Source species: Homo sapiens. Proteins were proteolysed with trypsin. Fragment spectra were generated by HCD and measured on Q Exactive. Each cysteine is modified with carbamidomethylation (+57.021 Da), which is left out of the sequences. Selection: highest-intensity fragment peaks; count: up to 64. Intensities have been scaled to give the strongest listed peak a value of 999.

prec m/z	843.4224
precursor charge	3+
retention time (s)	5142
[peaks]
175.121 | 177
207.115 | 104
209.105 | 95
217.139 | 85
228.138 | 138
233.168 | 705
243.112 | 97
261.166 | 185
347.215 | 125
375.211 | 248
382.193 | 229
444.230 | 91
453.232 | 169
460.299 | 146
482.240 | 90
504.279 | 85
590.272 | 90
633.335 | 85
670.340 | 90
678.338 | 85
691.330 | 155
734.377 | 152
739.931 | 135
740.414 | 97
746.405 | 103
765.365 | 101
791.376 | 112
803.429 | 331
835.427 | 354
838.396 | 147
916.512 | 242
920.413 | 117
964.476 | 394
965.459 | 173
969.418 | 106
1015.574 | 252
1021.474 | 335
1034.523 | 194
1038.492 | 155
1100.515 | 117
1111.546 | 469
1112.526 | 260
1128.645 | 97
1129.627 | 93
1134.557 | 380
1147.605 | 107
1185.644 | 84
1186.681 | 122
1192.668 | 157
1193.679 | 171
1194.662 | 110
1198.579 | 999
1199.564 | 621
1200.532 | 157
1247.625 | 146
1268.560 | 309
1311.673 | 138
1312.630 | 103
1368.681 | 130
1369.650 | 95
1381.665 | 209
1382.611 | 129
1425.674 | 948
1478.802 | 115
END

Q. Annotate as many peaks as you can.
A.
175.12: y1
217.14: a2
382.19: b3
453.23: b4
482.24: b9^2
590.27: y4
678.34: b6
691.33: y11^2
838.40: y6
969.42: y7
1034.52: b10
1038.49: b19^2
1111.55: b20-NH3^2
1147.61: b11
1199.56: y21-NH3^2
1268.56: y10
1381.67: y11

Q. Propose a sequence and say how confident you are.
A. LMHAPQVADAILGNQMFTHYDR (confidence 0.99)

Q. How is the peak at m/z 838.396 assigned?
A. The annotation at m/z 838.396 is y6, which stands for the last 6 residues (FTHYDR), charge 1+.

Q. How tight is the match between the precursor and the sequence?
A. Using the theoretical m/z of 843.4106, one obtains an error of +14.0 ppm.

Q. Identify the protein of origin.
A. Clathrin heavy chain 1 (CLTC, Q00610), residues 589 to 610.

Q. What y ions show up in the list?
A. y1, y4, y6, y7, y10 and y11.